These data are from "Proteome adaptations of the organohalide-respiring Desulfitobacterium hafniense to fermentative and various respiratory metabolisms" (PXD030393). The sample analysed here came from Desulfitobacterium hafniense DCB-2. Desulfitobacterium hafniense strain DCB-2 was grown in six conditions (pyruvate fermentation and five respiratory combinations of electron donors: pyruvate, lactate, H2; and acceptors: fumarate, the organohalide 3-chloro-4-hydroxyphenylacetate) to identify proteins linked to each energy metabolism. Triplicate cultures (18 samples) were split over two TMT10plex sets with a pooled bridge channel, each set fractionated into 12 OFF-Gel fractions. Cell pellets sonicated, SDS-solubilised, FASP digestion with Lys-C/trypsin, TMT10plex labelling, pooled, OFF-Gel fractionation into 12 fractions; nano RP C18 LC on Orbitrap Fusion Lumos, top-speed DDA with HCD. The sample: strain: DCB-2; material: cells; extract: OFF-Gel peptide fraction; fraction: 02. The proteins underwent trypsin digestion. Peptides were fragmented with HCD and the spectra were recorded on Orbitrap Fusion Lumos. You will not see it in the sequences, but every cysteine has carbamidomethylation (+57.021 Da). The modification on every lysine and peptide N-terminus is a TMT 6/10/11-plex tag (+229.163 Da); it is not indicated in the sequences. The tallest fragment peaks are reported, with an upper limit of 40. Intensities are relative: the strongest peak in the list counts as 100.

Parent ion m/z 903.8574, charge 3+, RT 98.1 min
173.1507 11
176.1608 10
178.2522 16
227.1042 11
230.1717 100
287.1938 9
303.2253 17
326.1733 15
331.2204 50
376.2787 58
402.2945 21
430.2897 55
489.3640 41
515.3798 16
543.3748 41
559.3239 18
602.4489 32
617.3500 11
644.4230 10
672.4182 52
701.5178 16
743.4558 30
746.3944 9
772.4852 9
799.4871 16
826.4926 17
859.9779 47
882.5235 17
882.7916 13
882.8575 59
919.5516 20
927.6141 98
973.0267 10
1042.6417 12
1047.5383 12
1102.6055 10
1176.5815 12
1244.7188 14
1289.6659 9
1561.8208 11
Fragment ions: PE internal (227.1042) | cleaved tag (230.1717) | a1 (303.2253) | PEV internal (326.1733) | b1 (331.2204) | y1 (376.2787) | a2 (402.2945) | b2 (430.2897) | y2 (489.3640) | a3 (515.3798) | b3 (543.3748) | y3 (602.4489) | SGKD internal (617.3500) | a4 (644.4230) | b4 (672.4182) | y4 (701.5178) | b5 (743.4558) | y10++ (772.4852) | b6-CH4SO (826.4926) | precursor-CH4SO+++ (882.5235) | y6 (927.6141) | y7 (1042.6417) | b8-CH4SO (1102.6055)
Putative IDs: {"TVIEAM[Oxidation]FESGKDPEVIIK": "99%"}
PTMs: oxidation on M6
Chemical formula: C114[13C]12H208N23[15N]3O36S
Calculated mass: 2708.5279 Da
Precursor mass error: +8.3 ppm
Matched intensity: 71%
Backbone bonds with an ion: 12 of 17
Source protein: Aspartyl/glutamyl-tRNA(Asn/Gln) amidotransferase subunit B (gatB, B8FP47)
Order not shown by the fragments: M6-E8, S9-K11, P13-E14